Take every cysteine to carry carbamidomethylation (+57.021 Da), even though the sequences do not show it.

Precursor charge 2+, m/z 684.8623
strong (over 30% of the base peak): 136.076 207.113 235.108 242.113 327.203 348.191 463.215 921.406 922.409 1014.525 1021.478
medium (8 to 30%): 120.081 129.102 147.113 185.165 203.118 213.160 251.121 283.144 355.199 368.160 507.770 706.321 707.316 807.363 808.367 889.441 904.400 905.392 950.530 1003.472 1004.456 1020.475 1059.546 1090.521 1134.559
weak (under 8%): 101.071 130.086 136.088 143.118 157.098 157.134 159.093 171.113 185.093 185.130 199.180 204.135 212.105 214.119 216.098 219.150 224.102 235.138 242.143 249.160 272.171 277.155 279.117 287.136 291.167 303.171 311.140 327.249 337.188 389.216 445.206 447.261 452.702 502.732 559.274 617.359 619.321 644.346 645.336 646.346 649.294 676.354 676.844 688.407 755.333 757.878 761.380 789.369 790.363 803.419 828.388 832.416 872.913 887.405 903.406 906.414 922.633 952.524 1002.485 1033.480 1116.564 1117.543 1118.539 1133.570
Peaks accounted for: 129.102 y1-H2O | 130.086 y1-NH3 | 147.113 y1 | 157.098 a2 | 185.093 b2 | 214.119 a3 | 224.102 b3-H2O | 242.113 b3 | 327.203 a4 | 337.188 b4-H2O | 355.199 b4 | 507.770 y9++ | 617.359 y5 | 676.354 precursor-NH3++ | 688.407 y6 | 803.419 y7 | 950.530 y9-CH4SO | 1014.525 y9
What it could be:
  SPGIPNDAPM(+15.99)ILK	90%
Chemical formula: C60H101N15O19S; Calculated mass: 1367.7119 Da; Mass error: -1.3 ppm; Cleavages seen: 7 of 12; Protein: UDP-N-acetylmuramoylalanine--D-glutamate ligase (murD, A0A6N2X335); Taxon: Bacteroides intestinalis; Order not fixed by the main ion series: S1-P2, P5-N6, P9-L12

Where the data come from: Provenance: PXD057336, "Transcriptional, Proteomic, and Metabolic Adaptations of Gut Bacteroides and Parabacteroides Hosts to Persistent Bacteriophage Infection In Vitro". Cleavage enzyme: trypsin. The measurements used Orbitrap Exploris 480 as the mass spectrometer and HCD for fragmentation.